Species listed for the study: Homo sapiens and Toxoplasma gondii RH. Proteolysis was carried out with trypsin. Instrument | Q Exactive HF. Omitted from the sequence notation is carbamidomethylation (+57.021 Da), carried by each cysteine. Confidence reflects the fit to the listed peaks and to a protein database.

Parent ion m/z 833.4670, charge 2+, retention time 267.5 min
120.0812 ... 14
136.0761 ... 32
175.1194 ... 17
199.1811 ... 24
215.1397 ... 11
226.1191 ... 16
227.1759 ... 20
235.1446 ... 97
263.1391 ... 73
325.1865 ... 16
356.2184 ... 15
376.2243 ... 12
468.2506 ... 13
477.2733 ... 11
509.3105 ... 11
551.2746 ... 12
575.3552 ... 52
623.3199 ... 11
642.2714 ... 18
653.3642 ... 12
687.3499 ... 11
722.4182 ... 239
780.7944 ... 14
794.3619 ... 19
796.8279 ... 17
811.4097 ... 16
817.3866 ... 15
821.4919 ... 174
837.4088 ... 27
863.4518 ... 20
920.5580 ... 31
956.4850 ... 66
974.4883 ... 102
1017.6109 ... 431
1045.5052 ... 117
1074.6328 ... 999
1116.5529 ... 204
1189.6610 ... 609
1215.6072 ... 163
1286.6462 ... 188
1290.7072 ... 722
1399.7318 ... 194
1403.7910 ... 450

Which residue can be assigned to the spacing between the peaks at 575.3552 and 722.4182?
A gap of 147.0630 fits phenylalanine (F), residue mass 147.0684.

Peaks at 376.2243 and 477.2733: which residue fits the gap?
The difference is 101.0490, which corresponds to threonine (T), residue mass 101.0477.

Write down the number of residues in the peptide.
Its length is 15 residues.

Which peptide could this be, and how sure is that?
YVLTDGPVVFSLISR
Estimated confidence: almost certain

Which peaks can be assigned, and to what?
175.1194: y1 | 575.3552: y5 | 722.4182: y6 | 821.4919: y7 | 920.5580: y8 | 1017.6109: y9 | 509.3105: y9^2 | 1074.6328: y10 | 1189.6610: y11 | 1290.7072: y12 | 1403.7910: y13 | 263.1391: b2 | 376.2243: b3 | 477.2733: b4 | 235.1446: a2 | 215.1397: int(LT) | 120.0812: imm. F | 136.0761: imm. Y
Looks chimeric with: LLEVSDDPQVLAVAAHDVGEYVR, 3+, precursor 832.43. Ions: 227.1759: b2 | 356.2184: b3 | 623.3199: y5 | 837.4088: y7 | 1045.5052: y9 | 1116.5529: y10 | 1215.6072: y11 | 1286.6462: y12 | 1399.7318: y13